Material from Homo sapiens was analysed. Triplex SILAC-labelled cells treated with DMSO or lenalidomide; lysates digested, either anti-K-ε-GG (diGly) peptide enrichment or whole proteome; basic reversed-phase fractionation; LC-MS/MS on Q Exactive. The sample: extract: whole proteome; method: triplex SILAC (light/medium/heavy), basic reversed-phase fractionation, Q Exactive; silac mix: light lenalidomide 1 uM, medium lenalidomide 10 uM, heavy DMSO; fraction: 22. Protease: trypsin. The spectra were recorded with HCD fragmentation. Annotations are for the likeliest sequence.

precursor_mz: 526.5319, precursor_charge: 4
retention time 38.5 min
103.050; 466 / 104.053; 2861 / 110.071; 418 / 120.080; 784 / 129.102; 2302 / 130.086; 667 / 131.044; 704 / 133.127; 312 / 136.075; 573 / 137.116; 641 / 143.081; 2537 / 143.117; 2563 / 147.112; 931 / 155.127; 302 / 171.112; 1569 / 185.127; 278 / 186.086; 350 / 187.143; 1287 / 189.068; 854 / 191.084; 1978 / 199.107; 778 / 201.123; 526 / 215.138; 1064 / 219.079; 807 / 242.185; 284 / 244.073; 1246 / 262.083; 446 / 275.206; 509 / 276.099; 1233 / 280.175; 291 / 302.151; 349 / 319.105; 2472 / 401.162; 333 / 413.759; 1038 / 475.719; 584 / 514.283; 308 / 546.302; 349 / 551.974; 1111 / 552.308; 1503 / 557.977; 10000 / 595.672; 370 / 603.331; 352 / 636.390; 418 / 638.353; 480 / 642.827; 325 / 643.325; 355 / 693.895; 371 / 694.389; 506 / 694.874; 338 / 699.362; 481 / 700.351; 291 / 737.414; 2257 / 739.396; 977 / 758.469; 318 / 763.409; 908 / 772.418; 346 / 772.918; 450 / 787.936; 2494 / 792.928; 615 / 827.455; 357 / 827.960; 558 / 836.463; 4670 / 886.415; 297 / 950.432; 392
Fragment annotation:
mz,ion
557.977,y14+++
836.463,y14++
104.053,imm M
143.117,internal GL-CO
787.936,y13++
319.105,b3
129.102,y1-H2O
737.414,y12++
171.112,internal GL
244.073,b2-H2O
147.112,y1
189.068,internal MG
199.107,internal PT
131.044,b1
130.086,y1-NH3
827.960,y14-H2O++ isotope
275.206,y2
103.050,a1
262.083,b2
636.390,y10++
693.895,y11++
595.672,y15+++
827.455,y14-H2O++
302.151,internal MGL
401.162,internal PTSD
758.469,y6
242.185,internal LK
Candidate sequences:
1. (carb)-SMGLPTSDEQKKQEILKK (confidence 99%)
Mods: carbamylation on the N-terminus | Molecular formula: C89H155N25O31S | Calculated monoisotopic mass: 2102.1042 Da | Backbone bonds with an ion: 11 of 17 | Organism: Homo sapiens | Observed mass: 2102.098 Da